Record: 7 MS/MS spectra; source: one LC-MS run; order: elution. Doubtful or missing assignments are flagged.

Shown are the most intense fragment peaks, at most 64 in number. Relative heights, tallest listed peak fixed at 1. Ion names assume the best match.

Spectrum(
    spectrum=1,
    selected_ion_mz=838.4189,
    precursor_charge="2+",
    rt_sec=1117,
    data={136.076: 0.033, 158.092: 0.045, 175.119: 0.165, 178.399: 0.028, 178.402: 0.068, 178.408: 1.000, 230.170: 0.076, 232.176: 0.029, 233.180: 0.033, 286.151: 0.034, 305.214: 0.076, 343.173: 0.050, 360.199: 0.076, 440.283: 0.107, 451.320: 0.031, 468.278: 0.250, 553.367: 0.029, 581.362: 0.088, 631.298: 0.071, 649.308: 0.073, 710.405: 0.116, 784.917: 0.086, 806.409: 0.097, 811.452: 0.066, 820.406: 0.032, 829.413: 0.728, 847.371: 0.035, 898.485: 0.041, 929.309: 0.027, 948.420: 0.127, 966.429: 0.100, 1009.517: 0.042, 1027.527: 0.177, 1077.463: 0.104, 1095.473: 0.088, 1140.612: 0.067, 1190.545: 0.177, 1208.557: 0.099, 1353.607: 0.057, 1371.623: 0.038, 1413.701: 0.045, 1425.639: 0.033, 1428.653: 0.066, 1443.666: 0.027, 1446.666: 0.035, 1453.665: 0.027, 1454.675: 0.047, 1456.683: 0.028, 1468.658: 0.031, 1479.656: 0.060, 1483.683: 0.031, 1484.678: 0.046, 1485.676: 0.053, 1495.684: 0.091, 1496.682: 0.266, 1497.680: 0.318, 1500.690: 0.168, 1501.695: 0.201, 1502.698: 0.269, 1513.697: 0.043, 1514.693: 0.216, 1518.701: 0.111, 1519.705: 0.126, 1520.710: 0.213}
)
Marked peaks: 136.076 (Imm-Y), 158.092 (y1-NH3), 175.119 (y1), 305.214 (whole tag), 440.283 (a1), 468.278 (b1), 553.367 (a2), 581.362 (b2), 710.405 (b3), 811.452 (b4), 829.413 (parent-H2O(2+)), 847.371 (y7-H2O), 948.420 (y8-H2O), 966.429 (y8), 1077.463 (y9-H2O), 1095.473 (y9), 1190.545 (y10-H2O), 1208.557 (y10), 1484.678 (b10-NH3), 1485.676 (b10-NH3+i)
Proposed peptide: (tmtpro)-YIETDPANRDR with a sodium ion in place of a proton (+21.982 Da) (unlocalised)
Confidence: strong
Next best: none close

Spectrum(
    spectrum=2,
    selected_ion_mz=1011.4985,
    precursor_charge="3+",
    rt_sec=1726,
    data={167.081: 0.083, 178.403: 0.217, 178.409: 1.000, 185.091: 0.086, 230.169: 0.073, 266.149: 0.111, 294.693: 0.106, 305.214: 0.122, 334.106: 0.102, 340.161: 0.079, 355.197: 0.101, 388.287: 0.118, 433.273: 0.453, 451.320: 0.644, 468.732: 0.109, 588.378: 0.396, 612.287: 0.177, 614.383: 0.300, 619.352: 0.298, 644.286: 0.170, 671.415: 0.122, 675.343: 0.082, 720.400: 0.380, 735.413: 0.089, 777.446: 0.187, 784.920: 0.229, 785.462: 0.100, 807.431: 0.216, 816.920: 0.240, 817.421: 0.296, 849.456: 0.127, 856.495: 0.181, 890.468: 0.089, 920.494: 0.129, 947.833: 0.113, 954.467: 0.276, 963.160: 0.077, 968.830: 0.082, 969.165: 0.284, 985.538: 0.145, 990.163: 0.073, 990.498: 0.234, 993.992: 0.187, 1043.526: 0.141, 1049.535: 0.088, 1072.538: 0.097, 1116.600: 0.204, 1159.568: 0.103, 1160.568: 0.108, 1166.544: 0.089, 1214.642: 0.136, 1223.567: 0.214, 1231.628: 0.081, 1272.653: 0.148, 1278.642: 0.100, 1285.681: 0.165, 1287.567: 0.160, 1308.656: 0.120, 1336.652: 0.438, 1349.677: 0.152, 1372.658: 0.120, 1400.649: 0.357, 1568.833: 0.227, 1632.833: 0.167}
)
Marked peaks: 294.693 (y2(2+)), 305.214 (whole tag), 355.197 (internal-GLPS), 433.273 (b1), 451.320 (y1), 588.378 (y2), 619.352 (b2), 671.415 (y3-CH4SO), 675.343 (y9(2+)), 720.400 (b3), 735.413 (y3), 784.920 (y12-CH4SO(2+)), 785.462 (y4-CH4SO), 807.431 (b4), 816.920 (y12(2+)), 817.421 (y12(2+)+i), 849.456 (y4), 856.495 (y5-CH4SO), 920.494 (y5), 985.538 (y6-CH4SO), 990.163 (parent-CH4SO(3+)), 990.498 (parent-CH4SO(3+)+i), 1049.535 (y6), 1160.568 (y7-NH3), 1214.642 (y8-CH4SO), 1278.642 (y8), 1285.681 (y9-CH4SO), 1287.567 (b8), 1349.677 (y9), 1372.658 (a9), 1400.649 (b9), 1568.833 (y12-CH4SO), 1632.833 (y12)
Proposed peptide: (tmtpro)-QWTSM(diox)MEGLPSVATQEANM(ox)HK(tmtpro)
Confidence: weak
Next best: (tmtpro)-QWTSMM(diox)EGLPSVATQEANM(ox)HK(tmtpro) (weak)

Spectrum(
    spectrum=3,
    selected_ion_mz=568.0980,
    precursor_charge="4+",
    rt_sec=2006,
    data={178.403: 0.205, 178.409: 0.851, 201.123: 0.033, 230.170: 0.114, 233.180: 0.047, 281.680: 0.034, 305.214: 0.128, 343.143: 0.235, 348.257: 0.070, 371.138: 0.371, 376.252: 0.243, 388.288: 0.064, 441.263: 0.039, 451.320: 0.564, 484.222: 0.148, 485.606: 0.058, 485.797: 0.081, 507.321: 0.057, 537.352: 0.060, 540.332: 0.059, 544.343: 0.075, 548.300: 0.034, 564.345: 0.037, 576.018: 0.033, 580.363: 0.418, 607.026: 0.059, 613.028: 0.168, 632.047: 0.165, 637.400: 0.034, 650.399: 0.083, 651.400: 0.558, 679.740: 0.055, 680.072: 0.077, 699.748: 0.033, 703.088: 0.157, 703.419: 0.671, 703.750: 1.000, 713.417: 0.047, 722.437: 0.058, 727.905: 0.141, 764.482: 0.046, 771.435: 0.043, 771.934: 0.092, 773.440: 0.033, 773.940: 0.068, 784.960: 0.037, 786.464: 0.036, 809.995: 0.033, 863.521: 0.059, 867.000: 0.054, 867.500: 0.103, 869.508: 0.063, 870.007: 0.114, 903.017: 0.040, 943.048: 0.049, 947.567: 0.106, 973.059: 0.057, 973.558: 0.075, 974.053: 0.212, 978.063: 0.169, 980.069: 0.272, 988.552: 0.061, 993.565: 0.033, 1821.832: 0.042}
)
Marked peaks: no ion series assigned
Proposed peptide: no confident match

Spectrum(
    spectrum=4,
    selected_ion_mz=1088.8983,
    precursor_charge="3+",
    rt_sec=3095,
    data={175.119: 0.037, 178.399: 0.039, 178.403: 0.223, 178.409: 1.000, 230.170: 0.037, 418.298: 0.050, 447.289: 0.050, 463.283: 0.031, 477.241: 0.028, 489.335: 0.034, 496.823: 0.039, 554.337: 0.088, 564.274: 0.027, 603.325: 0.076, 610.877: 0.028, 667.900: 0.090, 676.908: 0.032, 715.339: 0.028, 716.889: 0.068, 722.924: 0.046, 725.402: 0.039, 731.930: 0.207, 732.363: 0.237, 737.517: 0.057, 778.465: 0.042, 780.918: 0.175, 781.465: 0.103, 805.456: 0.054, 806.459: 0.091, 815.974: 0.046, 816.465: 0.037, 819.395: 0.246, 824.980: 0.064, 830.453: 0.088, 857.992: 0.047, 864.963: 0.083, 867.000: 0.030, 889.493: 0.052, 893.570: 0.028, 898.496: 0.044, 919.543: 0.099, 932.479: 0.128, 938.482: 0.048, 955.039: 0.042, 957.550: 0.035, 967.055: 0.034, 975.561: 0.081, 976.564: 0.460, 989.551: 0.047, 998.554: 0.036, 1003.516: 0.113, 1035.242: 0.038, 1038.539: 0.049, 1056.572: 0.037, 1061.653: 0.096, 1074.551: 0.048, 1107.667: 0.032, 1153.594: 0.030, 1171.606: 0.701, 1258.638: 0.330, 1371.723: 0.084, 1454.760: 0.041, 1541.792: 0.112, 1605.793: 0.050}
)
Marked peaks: 175.119 (y1), 447.289 (b3-H3PO4(2+)), 477.241 (y4), 496.823 (b4-H3PO4(2+)), 554.337 (b5-H3PO4(2+)), 564.274 (y5), 603.325 (b5(2+)), 610.877 (b6-H3PO4(2+)), 667.900 (b7-H3PO4(2+)), 715.339 (y7-NH3), 716.889 (b7(2+)), 731.930 (b8-H3PO4(2+)), 732.363 (y7), 737.517 (b1), 780.918 (b8(2+)), 781.465 (b9-H3PO4(2+)), 819.395 (y8), 824.980 (b10-H3PO4(2+)), 830.453 (b9(2+)), 864.963 (b10-H2O(2+)), 893.570 (b3-H3PO4), 898.496 (b11-H3PO4(2+)), 932.479 (y9), 938.482 (b11-H2O(2+)), 955.039 (b12-H3PO4(2+)), 998.554 (b13-H3PO4(2+)), 1003.516 (y10), 1038.539 (b13-H2O(2+)), 1074.551 (y11), 1107.667 (b5-H3PO4), 1153.594 (y12-H2O), 1171.606 (y12), 1258.638 (y13), 1371.723 (y14), 1454.760 (y15-CH4SO), 1541.792 (y16-CH4SO), 1605.793 (y16)
Proposed peptide: (tmtpro)-K(tmtpro)SS(ph)VDLNQVSM(ox)LSPAALSPASSSQR
Confidence: weak
Next best: (tmtpro)-K(tmtpro)S(ph)SVDLNQVSM(ox)LSPAALSPASSSQR (weak)

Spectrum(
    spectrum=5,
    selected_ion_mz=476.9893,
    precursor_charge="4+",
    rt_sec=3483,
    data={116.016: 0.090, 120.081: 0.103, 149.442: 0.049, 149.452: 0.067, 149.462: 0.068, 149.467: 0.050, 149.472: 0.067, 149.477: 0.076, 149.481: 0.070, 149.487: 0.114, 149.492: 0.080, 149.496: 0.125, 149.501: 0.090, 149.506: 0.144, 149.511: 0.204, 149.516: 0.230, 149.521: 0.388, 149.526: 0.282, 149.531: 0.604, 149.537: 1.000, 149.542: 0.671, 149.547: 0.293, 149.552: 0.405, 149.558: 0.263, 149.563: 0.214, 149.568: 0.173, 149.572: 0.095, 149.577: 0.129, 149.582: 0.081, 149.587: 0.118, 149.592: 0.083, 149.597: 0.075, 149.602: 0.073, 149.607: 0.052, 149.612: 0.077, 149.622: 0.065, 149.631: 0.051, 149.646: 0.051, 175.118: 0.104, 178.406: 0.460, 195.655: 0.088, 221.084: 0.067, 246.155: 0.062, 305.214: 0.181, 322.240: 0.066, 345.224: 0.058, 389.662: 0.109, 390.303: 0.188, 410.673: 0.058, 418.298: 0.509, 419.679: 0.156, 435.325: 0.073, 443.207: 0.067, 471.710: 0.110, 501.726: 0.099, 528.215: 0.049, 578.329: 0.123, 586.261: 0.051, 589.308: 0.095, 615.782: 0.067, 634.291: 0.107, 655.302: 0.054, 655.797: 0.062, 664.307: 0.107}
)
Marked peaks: 120.081 (Imm-F), 175.118 (y1), 246.155 (y2), 305.214 (whole tag), 345.224 (y3), 390.303 (a1), 418.298 (b1), 578.329 (b2), 589.308 (y5-NH3), 615.782 (y10(2+)), 655.302 (y11-H2O(2+)), 655.797 (y11-NH3(2+)), 664.307 (y11(2+))
Proposed peptide: (tmtpro)-IC(cam)PVEFNPNFVAR and a calcium ion in place of two protons (+37.947 Da), position not fixed by the fragments
Confidence: strong
Next best: none close

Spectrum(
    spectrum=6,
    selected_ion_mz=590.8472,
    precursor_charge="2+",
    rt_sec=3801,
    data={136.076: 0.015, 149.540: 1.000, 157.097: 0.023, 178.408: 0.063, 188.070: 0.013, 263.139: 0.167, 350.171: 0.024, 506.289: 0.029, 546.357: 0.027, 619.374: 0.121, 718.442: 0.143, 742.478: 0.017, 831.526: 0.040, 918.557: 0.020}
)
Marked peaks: 263.139 (y2), 350.171 (y3), 506.289 (b3), 619.374 (b4), 718.442 (b5), 831.526 (b6), 918.557 (b7)
Proposed peptide: (tmtpro)-SGGIVISPF
Confidence: very strong
Next best: none close
Formula: C49[13C]7H90N10[15N]2O15
Share of listed intensity explained: 32%
Bond coverage: 5 of 8
Order not shown by the fragments: S1-G3, P8-F9

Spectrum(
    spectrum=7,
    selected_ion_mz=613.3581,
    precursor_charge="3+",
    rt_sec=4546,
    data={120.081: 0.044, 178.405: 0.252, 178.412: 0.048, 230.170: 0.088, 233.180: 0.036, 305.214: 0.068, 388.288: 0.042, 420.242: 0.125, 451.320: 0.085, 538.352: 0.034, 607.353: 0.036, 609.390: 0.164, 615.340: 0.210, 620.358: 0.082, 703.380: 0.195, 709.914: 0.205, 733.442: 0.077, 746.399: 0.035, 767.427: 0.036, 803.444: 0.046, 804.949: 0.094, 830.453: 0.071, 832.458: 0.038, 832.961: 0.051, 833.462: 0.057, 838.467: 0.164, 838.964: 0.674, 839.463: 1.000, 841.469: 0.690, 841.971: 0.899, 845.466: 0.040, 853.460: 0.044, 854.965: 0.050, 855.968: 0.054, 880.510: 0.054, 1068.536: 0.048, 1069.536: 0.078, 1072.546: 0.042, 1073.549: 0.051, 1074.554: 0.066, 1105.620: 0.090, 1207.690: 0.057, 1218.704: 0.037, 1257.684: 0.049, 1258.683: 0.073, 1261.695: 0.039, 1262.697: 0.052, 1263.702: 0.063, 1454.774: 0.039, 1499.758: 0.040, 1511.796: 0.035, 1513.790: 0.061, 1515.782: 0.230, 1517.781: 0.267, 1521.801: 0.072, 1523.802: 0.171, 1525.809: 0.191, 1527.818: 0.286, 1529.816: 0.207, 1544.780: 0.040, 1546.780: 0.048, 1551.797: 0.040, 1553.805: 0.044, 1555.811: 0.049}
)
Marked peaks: 120.081 (Imm-F), 305.214 (whole tag), 420.242 (b1), 451.320 (y1), 538.352 (y2), 607.353 (parent-H2O(3+)), 609.390 (y3), 620.358 (b3), 709.914 (y10(2+)), 733.442 (b4), 746.399 (y4), 845.466 (y5), 880.510 (b5), 1105.620 (y7), 1218.704 (y8)
Proposed peptide: (tmtpro)-DSLIFLVDASK(tmtpro) plus a sodium ion in place of a proton (+21.982 Da), site not determined
Confidence: weak
Next best: none close

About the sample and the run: Material from Homo sapiens was analysed. The proteins had been digested by trypsin. MS instrument: Orbitrap Fusion Lumos | fragmentation: HCD.